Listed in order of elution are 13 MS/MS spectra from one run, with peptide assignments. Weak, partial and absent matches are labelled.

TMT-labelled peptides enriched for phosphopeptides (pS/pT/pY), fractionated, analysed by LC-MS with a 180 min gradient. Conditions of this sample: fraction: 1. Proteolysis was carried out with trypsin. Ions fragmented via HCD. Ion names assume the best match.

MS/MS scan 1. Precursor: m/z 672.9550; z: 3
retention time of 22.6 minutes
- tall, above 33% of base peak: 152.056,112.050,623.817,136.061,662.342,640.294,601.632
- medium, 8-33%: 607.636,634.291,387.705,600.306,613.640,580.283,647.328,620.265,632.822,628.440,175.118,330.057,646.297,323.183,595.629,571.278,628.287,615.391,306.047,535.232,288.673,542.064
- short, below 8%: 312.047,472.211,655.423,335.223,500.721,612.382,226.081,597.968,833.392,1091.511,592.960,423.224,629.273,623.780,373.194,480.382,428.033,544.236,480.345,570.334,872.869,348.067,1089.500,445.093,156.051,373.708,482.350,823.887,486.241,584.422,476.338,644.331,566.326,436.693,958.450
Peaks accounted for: 175.118 = y1+ | 288.673 = b2++ | 323.183 = b3-H3PO4++ | 373.194 = y7-H3PO4++ | 387.705 = b4-H3PO4++ | 423.224 = b5-H3PO4++ | 436.693 = b4++ | 472.211 = b5++ | 500.721 = b6++ | 535.232 = b7-H2O++ | 544.236 = b7++ | 629.273 = b9-H3PO4++ | 640.294 = p-H3PO4+++ | 644.331 = y6-H2O+ | 662.342 = y6+
Interpretation: (tmtpro)-RDS(ph)EAGSST(ph)PTTSTR
Confidence: likely
Alternative assignments: (tmtpro)-RDS(ph)EAGS(ph)STPTTSTR (long shot); (tmtpro)-RDS(ph)EAGSS(ph)TPTTSTR (long shot)
The peaks do not settle the modification site.

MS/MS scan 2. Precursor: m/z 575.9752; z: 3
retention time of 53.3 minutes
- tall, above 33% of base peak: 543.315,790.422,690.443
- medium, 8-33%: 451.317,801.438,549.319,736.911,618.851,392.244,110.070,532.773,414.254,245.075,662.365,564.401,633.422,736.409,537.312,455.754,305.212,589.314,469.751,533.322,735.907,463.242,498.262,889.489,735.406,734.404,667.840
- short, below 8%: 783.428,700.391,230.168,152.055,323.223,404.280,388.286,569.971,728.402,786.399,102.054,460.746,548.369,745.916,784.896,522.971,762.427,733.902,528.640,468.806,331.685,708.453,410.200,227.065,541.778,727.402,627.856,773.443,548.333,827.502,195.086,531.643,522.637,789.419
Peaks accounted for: 110.070 = imm. H | 195.086 = internal HG | 305.212 = intact tag | 392.244 = b1+ | 410.200 = internal PPGGT | 414.254 = y5-H3PO4++ | 451.317 = y1+ | 460.746 = b7-H2O++ | 463.242 = y5++ | 469.751 = b7++ | 498.262 = b8++ | 532.773 = b9-H3PO4++ | 543.315 = p-H3PO4+++ | 564.401 = y2+ | 569.971 = p-H2O+++ | 589.314 = b10-H3PO4++ | 618.851 = y10-H3PO4++ | 633.422 = y3-H3PO4+ | 667.840 = y10++ | 690.443 = y4-H3PO4+ | 700.391 = b5+ | 773.443 = a6+ | 783.428 = b6-H2O+ | 801.438 = b6+ | 827.502 = y5-H3PO4+
Interpretation: (tmtpro)-SPPGGTHGS(ph)LK(tmtpro)
Confidence: near certain
Alternative assignments: none found
Matched intensity: 56%
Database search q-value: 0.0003

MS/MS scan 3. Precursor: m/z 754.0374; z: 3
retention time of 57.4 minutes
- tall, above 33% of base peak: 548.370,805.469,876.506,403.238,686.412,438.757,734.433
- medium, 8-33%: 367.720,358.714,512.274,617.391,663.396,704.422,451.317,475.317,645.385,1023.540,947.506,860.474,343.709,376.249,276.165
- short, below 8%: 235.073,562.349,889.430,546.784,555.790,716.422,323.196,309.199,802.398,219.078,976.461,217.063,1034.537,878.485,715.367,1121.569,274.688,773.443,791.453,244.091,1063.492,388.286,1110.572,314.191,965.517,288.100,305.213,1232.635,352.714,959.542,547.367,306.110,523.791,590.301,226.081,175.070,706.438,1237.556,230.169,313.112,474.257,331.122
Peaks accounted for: 175.070 = internal SS | 217.063 = internal M(ox)S-H2O | 219.078 = internal AM(ox) | 235.073 = internal M(ox)S | 274.688 = y2++ | 288.100 = internal AM(ox)S-H2O | 305.213 = intact tag | 306.110 = internal AM(ox)S | 309.199 = y3-H3PO4++ | 352.714 = y4-H3PO4++ | 376.249 = b1+ | 451.317 = y1+ | 475.317 = b2+ | 548.370 = y2+ | 562.349 = b3+ | 617.391 = y3-H3PO4+ | 645.385 = b4-H2O+ | 663.396 = b4+ | 704.422 = y4-H3PO4+ | 706.438 = a5+ | 715.367 = y3+ | 716.422 = b5-H2O+ | 734.433 = b5+ | 791.453 = y5-H3PO4+ | 802.398 = y4+ | 805.469 = b6+ | 876.506 = b7+ | 878.485 = y6-H3PO4+ | 889.430 = y5+ | 959.542 = b8-CH4SO+ | 965.517 = y7-H3PO4+ | 976.461 = y6+ | 1023.540 = b8+ | 1063.492 = y7+ | 1110.572 = b9+ | 1237.556 = y9+
Interpretation: (tmtpro)-AVSTAAAM(ox)SSSSSSS(ph)PK(tmtpro)
Confidence: near certain
Alternative assignments: none found
Matched intensity: 59%
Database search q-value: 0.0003

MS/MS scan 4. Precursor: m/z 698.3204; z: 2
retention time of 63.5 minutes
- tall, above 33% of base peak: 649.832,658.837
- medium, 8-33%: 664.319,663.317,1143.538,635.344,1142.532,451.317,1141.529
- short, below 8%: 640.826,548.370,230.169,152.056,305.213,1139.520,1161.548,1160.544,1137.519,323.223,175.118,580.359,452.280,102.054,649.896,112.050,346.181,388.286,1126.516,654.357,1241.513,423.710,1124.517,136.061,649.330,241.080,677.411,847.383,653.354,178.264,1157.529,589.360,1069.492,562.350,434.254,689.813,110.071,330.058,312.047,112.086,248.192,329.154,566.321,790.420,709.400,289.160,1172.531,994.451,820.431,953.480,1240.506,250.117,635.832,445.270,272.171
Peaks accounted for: 112.086 = imm. R-NH3 | 175.118 = y1+ | 289.160 = y3+ | 305.213 = intact tag | 329.154 = y4-NH3+ | 346.181 = y4+ | 452.280 = b1+ | 566.321 = b3+ | 635.344 = b4-H3PO4+ | 649.330 = p-H3PO4++ | 663.317 = y7+
Interpretation: (tmtpro)-FGGS(ph)PGYGGGR
Confidence: very likely
Alternative assignments: none found
Matched intensity: 14%
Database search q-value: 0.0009

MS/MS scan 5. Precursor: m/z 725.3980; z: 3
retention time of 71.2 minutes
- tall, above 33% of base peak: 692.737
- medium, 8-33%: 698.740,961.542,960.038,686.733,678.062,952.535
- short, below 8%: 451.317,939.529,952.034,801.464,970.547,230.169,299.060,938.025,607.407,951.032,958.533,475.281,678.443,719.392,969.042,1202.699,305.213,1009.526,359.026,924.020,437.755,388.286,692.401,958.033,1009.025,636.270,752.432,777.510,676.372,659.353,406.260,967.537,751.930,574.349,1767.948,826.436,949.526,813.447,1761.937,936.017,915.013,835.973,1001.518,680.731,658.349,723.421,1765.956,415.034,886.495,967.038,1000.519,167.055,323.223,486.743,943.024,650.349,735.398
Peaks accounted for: 305.213 = intact tag | 406.260 = b1+ | 437.755 = b6-H3PO4++ | 451.317 = y1+ | 475.281 = b2-H3PO4+ | 486.743 = b6++ | 574.349 = b3-H3PO4+ | 607.407 = y3+ | 650.349 = b10-H3PO4++ | 678.443 = y4+ | 692.737 = p-H3PO4+++ | 719.392 = p-H2O+++ | 723.421 = y11++ | 735.398 = b12-H3PO4++ | 751.930 = y12++ | 752.432 = y12++ isotope | 777.510 = y5+ | 801.464 = y13++ | 813.447 = b14-H3PO4++ | 835.973 = y14-H3PO4++ | 1202.699 = y9+
Interpretation: (tmtpro)-TS(ph)VGSRPQAEVAGVK(tmtpro)
Confidence: near certain
Alternative assignments: none found
Matched intensity: 44%
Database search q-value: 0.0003

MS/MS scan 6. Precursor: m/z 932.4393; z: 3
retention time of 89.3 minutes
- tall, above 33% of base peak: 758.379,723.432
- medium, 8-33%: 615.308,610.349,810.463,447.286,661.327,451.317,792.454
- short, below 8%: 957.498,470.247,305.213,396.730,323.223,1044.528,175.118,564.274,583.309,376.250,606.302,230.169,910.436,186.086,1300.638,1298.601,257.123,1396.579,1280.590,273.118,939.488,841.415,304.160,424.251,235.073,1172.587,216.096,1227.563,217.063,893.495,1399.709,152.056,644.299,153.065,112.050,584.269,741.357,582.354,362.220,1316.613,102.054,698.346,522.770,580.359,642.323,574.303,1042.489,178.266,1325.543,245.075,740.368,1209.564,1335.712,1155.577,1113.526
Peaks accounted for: 102.054 = imm. E | 175.118 = y1+ | 186.086 = internal QG | 216.096 = internal SQ | 217.063 = internal SM(ox)-H2O | 235.073 = internal SM(ox) | 257.123 = internal QGA | 273.118 = internal SQG | 304.160 = y2+ | 305.213 = intact tag | 376.250 = b1+ | 447.286 = b2+ | 564.274 = y4+ | 582.354 = a3+ | 584.269 = internal PPPYE | 610.349 = b3+ | 644.299 = y5-NH3+ | 661.327 = y5+ | 723.432 = b4+ | 740.368 = y6-H2O+ | 741.357 = y6-NH3+ | 758.379 = y6+ | 792.454 = b5-H2O+ | 810.463 = b5+ | 841.415 = y7-H3PO4+ | 893.495 = b6-CH4SO+ | 939.488 = b6-H2O+ | 957.498 = b6+ | 1042.489 = y9-H3PO4+ | 1044.528 = b7+ | 1113.526 = y10-H3PO4+ | 1172.587 = b8+ | 1227.563 = y11-H3PO4+ | 1298.601 = y12-H3PO4+ | 1300.638 = b10+ | 1325.543 = y11+ | 1335.712 = b11-CH4SO+ | 1396.579 = y12+ | 1399.709 = b11+
Interpretation: (tmtpro)-AAYLSM(ox)SQGAVANANST(ph)PPPYER
Confidence: very likely
Alternative assignments: (tmtpro)-AAYLSM(ox)SQGAVANANS(ph)TPPPYER (long shot)
The peaks do not settle the modification site.
Matched intensity: 73%

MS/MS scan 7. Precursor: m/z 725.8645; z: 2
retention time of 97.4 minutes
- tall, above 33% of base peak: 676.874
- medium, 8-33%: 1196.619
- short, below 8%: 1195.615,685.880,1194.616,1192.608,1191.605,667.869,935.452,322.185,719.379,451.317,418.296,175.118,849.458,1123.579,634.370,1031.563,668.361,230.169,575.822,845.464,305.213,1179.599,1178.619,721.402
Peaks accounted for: 175.118 = y1+ | 305.213 = intact tag | 322.185 = y2+ | 418.296 = b1+ | 634.370 = b3+ | 676.874 = p-H3PO4++ | 719.379 = y6-H3PO4+ | 721.402 = b4+ | 849.458 = b5+ | 935.452 = y8-H3PO4+ | 1031.563 = b7-H3PO4+
Interpretation: (tmtpro)-LSESQLS(ph)FR
Confidence: very likely
Alternative assignments: none found
Matched intensity: 72%
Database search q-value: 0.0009

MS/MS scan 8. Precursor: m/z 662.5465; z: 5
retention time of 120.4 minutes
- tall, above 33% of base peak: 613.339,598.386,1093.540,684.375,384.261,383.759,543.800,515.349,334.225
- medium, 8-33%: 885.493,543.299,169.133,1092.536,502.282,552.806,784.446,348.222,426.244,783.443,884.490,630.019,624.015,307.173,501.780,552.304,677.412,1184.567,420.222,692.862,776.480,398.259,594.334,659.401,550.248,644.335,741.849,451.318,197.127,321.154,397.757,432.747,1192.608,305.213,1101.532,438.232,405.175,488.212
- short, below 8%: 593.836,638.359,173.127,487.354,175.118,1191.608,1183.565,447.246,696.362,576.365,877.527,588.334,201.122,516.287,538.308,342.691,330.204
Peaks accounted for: 175.118 = y1+ | 305.213 = intact tag | 426.244 = y4+ | 576.365 = b3+ | 594.334 = y6-H3PO4+ | 644.335 = y12-H3PO4++ | 659.401 = b4-H2O+ | 677.412 = b4+ | 692.862 = y13-H3PO4++ | 741.849 = y13++ | 776.480 = b5+ | 877.527 = b6+
Interpretation: (tmtpro)-AVTTVTQSTPVPGPSVPPPEELQVS(ph)PGPR
Confidence: very likely
Alternative assignments: none found
Matched intensity: 11%
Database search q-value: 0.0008

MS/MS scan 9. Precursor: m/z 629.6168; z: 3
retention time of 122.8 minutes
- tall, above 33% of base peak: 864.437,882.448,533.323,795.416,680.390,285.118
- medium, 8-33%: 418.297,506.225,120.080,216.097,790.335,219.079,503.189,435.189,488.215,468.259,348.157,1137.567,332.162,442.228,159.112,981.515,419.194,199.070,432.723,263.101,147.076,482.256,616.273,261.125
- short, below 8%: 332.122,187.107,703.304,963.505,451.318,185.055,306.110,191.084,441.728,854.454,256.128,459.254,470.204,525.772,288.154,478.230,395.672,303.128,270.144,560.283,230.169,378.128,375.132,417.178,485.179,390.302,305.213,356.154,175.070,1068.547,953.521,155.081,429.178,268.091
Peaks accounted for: 120.080 = imm. F | 147.076 = y1+ | 159.112 = internal SV-CO | 175.070 = internal SS | 187.107 = internal SV | 191.084 = internal M(ox)A-CO | 216.097 = y2-H3PO4+ | 219.079 = internal M(ox)A | 261.125 = internal IM(ox) | 263.101 = internal DF | 270.144 = internal SSI-H2O | 288.154 = internal SSI | 303.128 = y3-H3PO4+ | 305.213 = intact tag | 306.110 = internal M(ox)AS | 332.162 = internal IM(ox)A | 348.157 = internal SIM(ox) | 378.128 = internal DFD | 390.302 = a1+ | 418.297 = b1+ | 419.194 = internal SIM(ox)A | 435.189 = internal SSIM(ox) | 533.323 = b2+ | 680.390 = b3+ | 795.416 = b4+ | 854.454 = a5+ | 864.437 = b5-H2O+ | 882.448 = b5+ | 953.521 = a6+ | 963.505 = b6-H2O+ | 981.515 = b6+ | 1068.547 = b7+ | 1137.567 = b8-H2O+
Interpretation: (tmtpro)-IDFDSVSSIM(ox)ASS(ph)Q
Confidence: likely
Alternative assignments: (tmtpro)-IDFDSVSSIM(ox)AS(ph)SQ (long shot); (tmtpro)-IDFDSVSS(ph)IM(ox)ASSQ (long shot)
The peaks do not settle the modification site.

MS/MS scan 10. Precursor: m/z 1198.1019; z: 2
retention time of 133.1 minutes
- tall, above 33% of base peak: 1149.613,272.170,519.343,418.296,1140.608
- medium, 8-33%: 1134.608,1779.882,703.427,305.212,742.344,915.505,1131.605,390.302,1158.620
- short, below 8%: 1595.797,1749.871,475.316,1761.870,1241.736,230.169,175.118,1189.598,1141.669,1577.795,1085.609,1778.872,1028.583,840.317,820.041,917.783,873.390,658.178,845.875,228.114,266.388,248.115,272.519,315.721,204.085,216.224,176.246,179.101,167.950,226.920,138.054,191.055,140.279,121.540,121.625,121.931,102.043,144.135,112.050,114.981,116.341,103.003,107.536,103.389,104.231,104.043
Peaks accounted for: 175.118 = y1+ | 272.170 = y2+ | 305.212 = intact tag | 390.302 = a1+ | 418.296 = b1+ | 519.343 = b2+ | 703.427 = b4+ | 742.344 = y7-H3PO4+ | 840.317 = y7+ | 915.505 = b6+ | 1028.583 = b7+ | 1141.669 = b8+ | 1778.872 = y17-H3PO4+
Interpretation: (tmtpro)-LTPSPDIIVLSDNEASS(ph)PR
Confidence: very likely
Alternative assignments: none found
Matched intensity: 39%

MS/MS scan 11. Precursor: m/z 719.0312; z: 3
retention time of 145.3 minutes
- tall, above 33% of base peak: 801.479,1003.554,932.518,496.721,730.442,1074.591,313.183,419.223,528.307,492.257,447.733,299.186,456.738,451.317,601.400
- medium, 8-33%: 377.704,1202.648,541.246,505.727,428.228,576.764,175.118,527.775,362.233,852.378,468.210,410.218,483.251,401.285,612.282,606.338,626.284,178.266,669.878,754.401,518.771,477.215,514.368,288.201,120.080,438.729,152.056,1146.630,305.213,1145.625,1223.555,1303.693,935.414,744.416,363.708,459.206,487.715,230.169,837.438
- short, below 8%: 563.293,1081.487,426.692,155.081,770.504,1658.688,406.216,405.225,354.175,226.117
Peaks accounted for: 175.118 = y1+ | 288.201 = y2+ | 305.213 = intact tag | 362.233 = b1+ | 401.285 = y3+ | 514.368 = y4+ | 528.307 = b3-H3PO4+ | 601.400 = y5+ | 626.284 = b3+ | 730.442 = y6+ | 754.401 = b5-H3PO4+ | 801.479 = y7+ | 852.378 = b5+ | 932.518 = y8+ | 935.414 = b6-H2O+ | 1003.554 = y9+ | 1074.591 = y10+ | 1081.487 = b8+ | 1145.625 = y11+ | 1146.630 = y11+ isotope | 1202.648 = y12+ | 1223.555 = b10+ | 1303.693 = y13+
Interpretation: (tmtpro)-GPS(ph)PETGAAAMAESIIIR
Confidence: near certain
Alternative assignments: none found
Matched intensity: 46%
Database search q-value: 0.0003

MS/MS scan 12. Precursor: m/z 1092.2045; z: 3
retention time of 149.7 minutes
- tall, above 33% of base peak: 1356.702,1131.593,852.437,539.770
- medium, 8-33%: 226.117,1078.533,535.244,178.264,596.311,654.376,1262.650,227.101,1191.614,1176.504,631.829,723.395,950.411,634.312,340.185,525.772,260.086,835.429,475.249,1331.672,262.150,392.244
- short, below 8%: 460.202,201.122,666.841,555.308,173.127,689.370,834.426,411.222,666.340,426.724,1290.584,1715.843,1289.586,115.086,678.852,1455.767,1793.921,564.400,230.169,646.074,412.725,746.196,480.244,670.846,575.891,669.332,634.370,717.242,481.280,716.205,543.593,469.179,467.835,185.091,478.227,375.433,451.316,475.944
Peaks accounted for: 173.127 = internal SL-CO | 185.091 = internal PS | 201.122 = internal SL | 226.117 = internal PQ | 227.101 = internal EP | 260.086 = internal SGD | 262.150 = y2+ | 340.185 = internal PEL | 392.244 = b1+ | 411.222 = internal PELA | 478.227 = y4+ | 535.244 = y5+ | 555.308 = b2+ | 634.312 = y6+ | 654.376 = b3+ | 678.852 = y13++ | 723.395 = b4-H3PO4+ | 834.426 = y8+ | 852.437 = b5-H3PO4+ | 950.411 = b5+ | 1078.533 = b7-H3PO4+ | 1131.593 = y11+ | 1176.504 = b7+ | 1191.614 = b8-H3PO4+ | 1262.650 = b9-H3PO4+ | 1289.586 = b8+ | 1290.584 = b8+ isotope | 1356.702 = y13+ | 1455.767 = y14+
Interpretation: (tmtpro)-SYVS(ph)EPELASLSGDVPQPSLSLVGSESR
Confidence: near certain
Alternative assignments: none found
Matched intensity: 66%
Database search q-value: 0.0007

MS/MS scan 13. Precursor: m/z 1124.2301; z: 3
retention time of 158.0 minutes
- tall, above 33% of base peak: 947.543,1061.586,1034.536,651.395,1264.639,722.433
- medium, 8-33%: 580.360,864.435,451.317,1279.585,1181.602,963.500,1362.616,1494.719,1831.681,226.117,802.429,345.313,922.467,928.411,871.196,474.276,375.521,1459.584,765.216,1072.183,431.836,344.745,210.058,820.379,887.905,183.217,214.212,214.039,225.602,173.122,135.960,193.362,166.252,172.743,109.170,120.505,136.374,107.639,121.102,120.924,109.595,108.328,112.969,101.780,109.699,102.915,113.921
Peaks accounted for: 226.117 = internal PQ | 451.317 = y1+ | 474.276 = y6++ | 580.360 = y2+ | 651.395 = y3+ | 722.433 = y4+ | 864.435 = b7-H3PO4+ | 947.543 = y6+ | 963.500 = b8-H3PO4+ | 1034.536 = b9-H3PO4+ | 1061.586 = y7+ | 1181.602 = b10-H3PO4+ | 1279.585 = b10+ | 1362.616 = b11-H3PO4+
Interpretation: (tmtpro)-S(ph)SGTASSVAFT(ph)PLQGLEIVNPQAAEK(tmtpro)
Confidence: long shot
Alternative assignments: (tmtpro)-SSGTAS(ph)SVAFT(ph)PLQGLEIVNPQAAEK(tmtpro) (long shot); (tmtpro)-SSGTASS(ph)VAFT(ph)PLQGLEIVNPQAAEK(tmtpro) (long shot); (tmtpro)-SS(ph)GTASSVAFT(ph)PLQGLEIVNPQAAEK(tmtpro) (long shot)
The peaks do not settle the modification site.